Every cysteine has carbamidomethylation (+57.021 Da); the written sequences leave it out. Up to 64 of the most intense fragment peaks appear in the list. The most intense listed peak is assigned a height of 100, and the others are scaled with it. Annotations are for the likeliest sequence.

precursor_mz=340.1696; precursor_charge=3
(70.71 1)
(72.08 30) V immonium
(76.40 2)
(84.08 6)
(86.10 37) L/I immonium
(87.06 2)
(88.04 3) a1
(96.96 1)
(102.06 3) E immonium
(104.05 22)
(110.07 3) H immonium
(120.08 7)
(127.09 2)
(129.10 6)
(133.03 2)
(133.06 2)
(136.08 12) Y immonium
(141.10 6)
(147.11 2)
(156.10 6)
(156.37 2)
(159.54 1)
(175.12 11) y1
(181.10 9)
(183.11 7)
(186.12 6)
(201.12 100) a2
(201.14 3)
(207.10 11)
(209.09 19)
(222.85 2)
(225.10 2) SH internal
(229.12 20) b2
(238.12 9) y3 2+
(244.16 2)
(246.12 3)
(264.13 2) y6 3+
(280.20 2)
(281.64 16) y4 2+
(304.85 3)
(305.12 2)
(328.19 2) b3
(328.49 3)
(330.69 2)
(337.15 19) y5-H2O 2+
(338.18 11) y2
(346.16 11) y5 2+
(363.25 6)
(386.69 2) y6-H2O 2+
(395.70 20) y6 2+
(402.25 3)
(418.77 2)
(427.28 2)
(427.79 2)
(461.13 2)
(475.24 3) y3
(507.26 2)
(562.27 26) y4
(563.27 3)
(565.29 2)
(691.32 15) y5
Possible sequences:
#1 DIVESHYR: firm, 99%
Chemical formula: C44H67N13O15; Theoretical neutral mass: 1017.4880 Da; Precursor mass error: -1.0 ppm; Protein's organism: Psylliodes chrysocephalus; Observed mass: 1017.487 Da; Order not shown by the fragments: D1-I2

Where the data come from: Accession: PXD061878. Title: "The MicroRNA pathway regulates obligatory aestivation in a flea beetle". The biological material was derived from Psylliodes chrysocephalus. Experimental condition: material: whole body, adult females (pool of 4). Digestion of the proteins employed trypsin. Fragmentation was carried out by HCD, with Q Exactive as the instrument.